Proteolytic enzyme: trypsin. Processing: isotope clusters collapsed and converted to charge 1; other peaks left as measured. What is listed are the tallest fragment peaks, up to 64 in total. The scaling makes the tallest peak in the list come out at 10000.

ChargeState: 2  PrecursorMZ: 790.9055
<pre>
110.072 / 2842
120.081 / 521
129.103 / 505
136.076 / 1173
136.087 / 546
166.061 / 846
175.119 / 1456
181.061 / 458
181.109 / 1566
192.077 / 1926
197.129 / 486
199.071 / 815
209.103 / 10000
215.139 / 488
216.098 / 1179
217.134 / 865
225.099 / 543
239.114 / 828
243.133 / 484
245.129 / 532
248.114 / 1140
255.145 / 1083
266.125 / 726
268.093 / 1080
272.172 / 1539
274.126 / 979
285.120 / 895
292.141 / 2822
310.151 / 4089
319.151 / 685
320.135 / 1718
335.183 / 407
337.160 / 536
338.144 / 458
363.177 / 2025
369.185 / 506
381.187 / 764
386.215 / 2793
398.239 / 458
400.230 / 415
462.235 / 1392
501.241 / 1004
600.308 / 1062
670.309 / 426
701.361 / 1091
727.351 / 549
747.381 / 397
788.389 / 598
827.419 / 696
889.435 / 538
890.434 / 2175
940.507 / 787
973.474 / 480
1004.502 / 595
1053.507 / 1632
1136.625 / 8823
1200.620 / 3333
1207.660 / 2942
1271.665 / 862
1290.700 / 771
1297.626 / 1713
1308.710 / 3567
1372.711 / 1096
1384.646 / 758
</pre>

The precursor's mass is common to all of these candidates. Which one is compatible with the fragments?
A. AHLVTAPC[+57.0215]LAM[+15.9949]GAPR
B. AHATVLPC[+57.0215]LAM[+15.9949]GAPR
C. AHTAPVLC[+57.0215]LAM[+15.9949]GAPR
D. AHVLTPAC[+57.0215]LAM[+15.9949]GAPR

C fits best.

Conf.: confident
Peaks accounted for:
m/z 110.072: imm H
m/z 175.119: y1
m/z 181.109: a2
m/z 209.103: b2
m/z 255.145: y2-NH3
m/z 272.172: y2
m/z 292.141: b3-H2O
m/z 310.151: b3
m/z 363.177: b4-H2O
m/z 381.187: b4
m/z 400.230: y4
m/z 827.419: y8-CH4SO
m/z 940.507: y9-CH4SO
m/z 1004.502: y9
m/z 1136.625: y11-CH4SO
m/z 1200.620: y11
m/z 1207.660: y12-CH4SO
m/z 1271.665: y12
m/z 1308.710: y13-CH4SO
m/z 1372.711: y13